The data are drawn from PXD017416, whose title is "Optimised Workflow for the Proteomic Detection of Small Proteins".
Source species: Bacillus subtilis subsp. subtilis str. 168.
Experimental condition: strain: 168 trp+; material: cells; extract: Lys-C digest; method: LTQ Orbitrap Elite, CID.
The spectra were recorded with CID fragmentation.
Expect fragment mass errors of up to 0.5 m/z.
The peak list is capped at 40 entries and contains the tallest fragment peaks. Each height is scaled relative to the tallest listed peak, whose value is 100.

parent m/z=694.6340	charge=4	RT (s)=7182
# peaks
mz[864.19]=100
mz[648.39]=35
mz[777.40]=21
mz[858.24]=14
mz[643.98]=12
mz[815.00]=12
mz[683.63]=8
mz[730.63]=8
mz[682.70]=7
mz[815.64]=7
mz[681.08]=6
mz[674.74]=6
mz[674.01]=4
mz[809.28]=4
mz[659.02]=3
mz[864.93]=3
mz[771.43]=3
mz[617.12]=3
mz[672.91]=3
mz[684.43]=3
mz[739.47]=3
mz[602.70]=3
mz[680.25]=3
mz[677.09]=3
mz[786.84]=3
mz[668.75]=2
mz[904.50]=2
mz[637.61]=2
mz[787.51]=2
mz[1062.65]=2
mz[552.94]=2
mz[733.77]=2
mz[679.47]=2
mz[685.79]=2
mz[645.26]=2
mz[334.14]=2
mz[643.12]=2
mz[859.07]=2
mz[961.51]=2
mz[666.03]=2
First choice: SVFINK(carb)DTRVIVQGITGSTALFHTK
ID confidence: low
Other candidates: (carb)-SVFINKDTRVIVQGITGSTALFHTK - very low
These differ only in where the modification sits.
Source protein: Succinate--CoA ligase [ADP-forming] subunit alpha (sucD, P80865); Location: 2-26; Species: Bacillus subtilis; Observed mass: 2774.507 Da
Ions assigned (best match): b3 (334.14) | y12^2 (617.12) | y18^3 (643.98) | b11^2 (659.02) | y13^2 (681.08) | y14^2 (730.63) | y21^3 (777.40) | y15^2 (786.84) | y22^3 (815.00) | y23^3 (864.19) | y8 (904.50) | y10 (1062.65)